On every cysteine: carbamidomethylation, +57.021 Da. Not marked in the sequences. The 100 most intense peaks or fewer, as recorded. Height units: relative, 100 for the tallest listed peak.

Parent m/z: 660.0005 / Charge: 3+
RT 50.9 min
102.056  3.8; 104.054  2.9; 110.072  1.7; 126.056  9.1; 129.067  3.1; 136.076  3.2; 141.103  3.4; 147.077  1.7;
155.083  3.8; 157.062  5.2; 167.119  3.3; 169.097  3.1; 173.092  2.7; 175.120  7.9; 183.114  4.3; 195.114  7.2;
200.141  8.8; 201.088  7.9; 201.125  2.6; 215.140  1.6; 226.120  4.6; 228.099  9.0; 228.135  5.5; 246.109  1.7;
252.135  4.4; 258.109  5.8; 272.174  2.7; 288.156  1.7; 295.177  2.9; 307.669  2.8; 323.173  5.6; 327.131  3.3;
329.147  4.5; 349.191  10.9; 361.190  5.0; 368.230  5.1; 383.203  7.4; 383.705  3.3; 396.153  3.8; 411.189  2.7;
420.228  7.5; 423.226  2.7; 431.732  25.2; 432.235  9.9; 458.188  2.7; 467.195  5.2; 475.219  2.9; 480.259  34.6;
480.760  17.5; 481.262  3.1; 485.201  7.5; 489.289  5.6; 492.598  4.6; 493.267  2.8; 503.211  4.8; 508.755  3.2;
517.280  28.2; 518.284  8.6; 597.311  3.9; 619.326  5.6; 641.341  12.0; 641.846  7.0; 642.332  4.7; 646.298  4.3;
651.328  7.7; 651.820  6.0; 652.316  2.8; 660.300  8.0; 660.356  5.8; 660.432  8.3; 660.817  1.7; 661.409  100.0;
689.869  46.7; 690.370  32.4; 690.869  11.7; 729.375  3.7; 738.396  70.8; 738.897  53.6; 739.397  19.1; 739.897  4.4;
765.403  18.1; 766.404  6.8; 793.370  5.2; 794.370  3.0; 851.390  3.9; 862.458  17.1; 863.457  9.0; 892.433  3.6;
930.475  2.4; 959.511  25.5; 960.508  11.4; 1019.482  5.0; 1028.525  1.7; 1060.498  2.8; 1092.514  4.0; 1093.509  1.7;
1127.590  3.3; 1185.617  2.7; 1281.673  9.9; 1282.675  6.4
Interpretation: SSAEGAPPPGPAPPPATSHPR (99%)
Modifications: none | Bonds covered: 11 of 20 | Species: Homo sapiens | Measured neutral mass: 1976.980 Da | Stretches of unproven order: S1-A3, E4-A6, P9-G10, P11-A12, P15-A16, T17-H19
Interpreted peaks:
738.396 → y15++
738.897 → y15++ M+1
689.869 → y14++
480.259 → y9++
690.370 → y14++ M+1
517.280 → int. PPPGPA
959.511 → y9
431.732 → y8++
739.397 → y15++ M+2
765.403 → y7
480.760 → y9++ M+1
862.458 → y8
641.341 → y13++
690.869 → y14++ M+2
960.508 → y9 M+1
349.191 → int. PPPG
1281.673 → y13
432.235 → y8++ M+1
863.457 → y8 M+1
228.099 → b3-H2O
518.284 → int. PPPGPA M+1
201.088 → int. AE
175.120 → y1
651.328 → y6-NH3
420.228 → int. PPGPA
485.201 → b6-H2O
383.203 → y7++
195.114 → int. PP
641.846 → y13++ M+1
766.404 → y7 M+1
1282.675 → y13 M+1
258.109 → int. AEG
323.173 → int. GAPP
157.062 → b2-H2O
1019.482 → b12
503.211 → b6
226.120 → int. GAP
329.147 → int. AEGA
739.897 → y15++ M+3
252.135 → int. PPG
851.390 → b10
597.311 → y5
155.083 → int. PG
102.056 → imm E
141.103 → int. AP-CO
1127.590 → y11
383.705 → y7++ M+1
167.119 → int. PP-CO
481.262 → y9++ M+2
169.097 → int. AP
129.067 → int. GA
475.219 → a6
272.174 → y2
173.092 → int. AT
147.077 → a2
110.072 → imm H
246.109 → b3

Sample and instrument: Sample origin: Homo sapiens. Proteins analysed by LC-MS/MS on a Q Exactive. Precursor fragmentation: HCD.